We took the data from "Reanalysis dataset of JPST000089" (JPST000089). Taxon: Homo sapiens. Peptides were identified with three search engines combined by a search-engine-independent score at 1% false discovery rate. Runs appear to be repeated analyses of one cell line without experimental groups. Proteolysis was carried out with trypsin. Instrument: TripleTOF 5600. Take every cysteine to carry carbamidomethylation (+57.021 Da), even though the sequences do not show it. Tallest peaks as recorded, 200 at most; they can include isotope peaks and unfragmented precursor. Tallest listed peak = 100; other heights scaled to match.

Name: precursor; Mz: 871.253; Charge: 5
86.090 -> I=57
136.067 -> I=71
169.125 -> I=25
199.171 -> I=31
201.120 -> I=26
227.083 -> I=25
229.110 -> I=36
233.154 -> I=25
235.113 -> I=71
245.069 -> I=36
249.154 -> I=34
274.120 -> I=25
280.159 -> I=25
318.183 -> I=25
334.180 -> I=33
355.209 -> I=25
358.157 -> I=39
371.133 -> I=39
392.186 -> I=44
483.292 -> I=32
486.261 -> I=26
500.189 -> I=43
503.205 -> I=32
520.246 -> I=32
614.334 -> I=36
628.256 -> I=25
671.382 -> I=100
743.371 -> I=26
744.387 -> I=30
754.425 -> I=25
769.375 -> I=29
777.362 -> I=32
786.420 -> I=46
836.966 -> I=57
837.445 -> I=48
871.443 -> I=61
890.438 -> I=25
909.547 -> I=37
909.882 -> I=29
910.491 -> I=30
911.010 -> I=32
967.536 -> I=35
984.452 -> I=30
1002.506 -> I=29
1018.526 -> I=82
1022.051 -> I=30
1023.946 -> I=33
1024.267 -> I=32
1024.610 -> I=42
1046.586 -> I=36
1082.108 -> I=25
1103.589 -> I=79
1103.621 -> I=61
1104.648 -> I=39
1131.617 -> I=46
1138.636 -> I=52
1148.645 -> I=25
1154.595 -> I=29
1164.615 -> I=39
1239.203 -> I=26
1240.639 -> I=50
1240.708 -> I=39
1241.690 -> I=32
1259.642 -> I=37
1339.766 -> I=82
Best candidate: LLQQMEQFIQYLDEPTVNTQIFPHVVHGFLDTNPAIR
ID confidence: 90%
Modifications: none
Molecular formula: C199H303N51O57S
Calculated mass: 4351.2100 Da
Intensity explained: 23%
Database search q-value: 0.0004
From protein: N-terminal kinase-like protein (SCYL1, Q96KG9)
Precursor neutral mass: 4351.229 Da
Residues the ladder does not order: L1-Q4, Q7-Q10, Y11-I21, P23-V26, G28-L30, T32-R37
Peak identities: 671.382 (y6); 1103.589 (y10); 836.966 (y15 2+); 1240.639 (y11); 786.420 (y7); 1259.642 (b10); 614.334 (b5); 483.292 (b4); 910.491 (y16 2+); 1022.051 (y18-H2O 2+); 769.375 (y7-NH3); 743.371 (b6); 318.183 (internal-GFL)